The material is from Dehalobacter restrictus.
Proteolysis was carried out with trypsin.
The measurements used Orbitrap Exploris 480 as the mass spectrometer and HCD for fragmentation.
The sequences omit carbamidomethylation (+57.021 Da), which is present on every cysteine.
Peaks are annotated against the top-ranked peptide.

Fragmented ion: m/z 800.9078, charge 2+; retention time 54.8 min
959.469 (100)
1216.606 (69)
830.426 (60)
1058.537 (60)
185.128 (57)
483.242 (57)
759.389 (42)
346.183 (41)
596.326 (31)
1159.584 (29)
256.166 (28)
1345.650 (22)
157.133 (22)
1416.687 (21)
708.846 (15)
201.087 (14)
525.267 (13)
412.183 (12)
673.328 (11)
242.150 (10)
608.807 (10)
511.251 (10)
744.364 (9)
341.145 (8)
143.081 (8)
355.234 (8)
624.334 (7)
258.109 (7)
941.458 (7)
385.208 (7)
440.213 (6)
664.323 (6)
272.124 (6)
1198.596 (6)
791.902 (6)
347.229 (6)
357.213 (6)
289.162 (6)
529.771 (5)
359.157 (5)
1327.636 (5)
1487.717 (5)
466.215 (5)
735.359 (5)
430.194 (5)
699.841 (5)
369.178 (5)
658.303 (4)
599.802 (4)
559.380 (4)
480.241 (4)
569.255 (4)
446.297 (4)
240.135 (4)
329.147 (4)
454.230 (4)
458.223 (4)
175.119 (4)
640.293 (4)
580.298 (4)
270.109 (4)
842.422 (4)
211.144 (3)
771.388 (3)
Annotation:
internal AA: 143.081
a2+: 157.133
y1+: 175.119
b2+: 185.128
internal AE: 201.087
b3+: 256.166
internal AEG: 258.109
internal AAE: 272.124
y3+: 289.162
internal AAEG: 329.147
y4+: 346.183
a4+: 357.213
internal AEGT: 359.157
b4+: 385.208
y5-NH3+: 466.215
y9++: 480.241
y5+: 483.242
b6-H2O+: 525.267
y10++: 529.771
y11++: 580.298
y6+: 596.326
y12-H2O++: 599.802
y12++: 608.807
b7-H2O+: 624.334
y13-H2O++: 664.323
y13++: 673.328
y14-H2O++: 699.841
y14++: 708.846
y15-H2O++: 735.359
y15++: 744.364
y7+: 759.389
b8+: 771.388
p-H2O++: 791.902
y8+: 830.426
b9+: 842.422
y9-H2O+: 941.458
y9+: 959.469
y10+: 1058.537
y11+: 1159.584
y12-H2O+: 1198.596
y12+: 1216.606
y13-H2O+: 1327.636
y13+: 1345.650
y14+: 1416.687
y15+: 1487.717
Candidate: IAAEGTVEAYIHGGGR (almost certain, 99%)
PTMs: none
Chemical formula: C69H109N21O23
Precursor error: +0.3 ppm
Matched intensity: 89%
Backbone bonds with an ion: 14 of 15
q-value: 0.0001
From protein: Elongation factor Ts (tsf, A0A857DHD2)
Protein positions: 56-71